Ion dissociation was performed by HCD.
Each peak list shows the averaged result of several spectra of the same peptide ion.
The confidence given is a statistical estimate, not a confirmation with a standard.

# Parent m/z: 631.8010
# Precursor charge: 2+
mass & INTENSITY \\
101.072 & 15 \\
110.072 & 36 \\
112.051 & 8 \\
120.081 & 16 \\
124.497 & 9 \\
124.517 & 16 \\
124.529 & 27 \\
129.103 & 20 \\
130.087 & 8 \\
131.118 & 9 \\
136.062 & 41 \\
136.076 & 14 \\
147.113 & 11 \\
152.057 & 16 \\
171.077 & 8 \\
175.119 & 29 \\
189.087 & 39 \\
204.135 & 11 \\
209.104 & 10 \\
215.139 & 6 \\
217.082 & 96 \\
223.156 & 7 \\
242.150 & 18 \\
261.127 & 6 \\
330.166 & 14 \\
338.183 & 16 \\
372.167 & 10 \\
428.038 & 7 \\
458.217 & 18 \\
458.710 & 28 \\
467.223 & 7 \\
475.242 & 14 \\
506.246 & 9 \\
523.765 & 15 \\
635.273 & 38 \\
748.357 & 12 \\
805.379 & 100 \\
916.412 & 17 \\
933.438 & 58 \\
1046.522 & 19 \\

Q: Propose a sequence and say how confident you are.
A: SEIQGIC(cam)HYR
Match probability: 99%

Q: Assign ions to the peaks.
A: 101.072 is imm(Q); 110.072 is imm(H); 136.076 is imm(Y); 175.119 is y1; 189.087 is a2; 217.082 is b2; 242.150 is int(IQ); 330.166 is b3; 338.183 is y2; 458.710 is y7-NH3^2; 467.223 is y7^2; 475.242 is y3; 523.765 is y8^2; 635.273 is y4; 748.357 is y5; 805.379 is y6; 916.412 is y7-NH3; 933.438 is y7; 1046.522 is y8

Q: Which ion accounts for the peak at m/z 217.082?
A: m/z 217.082 is identified as b2, representing the first 2 residues (SE), charge 1+.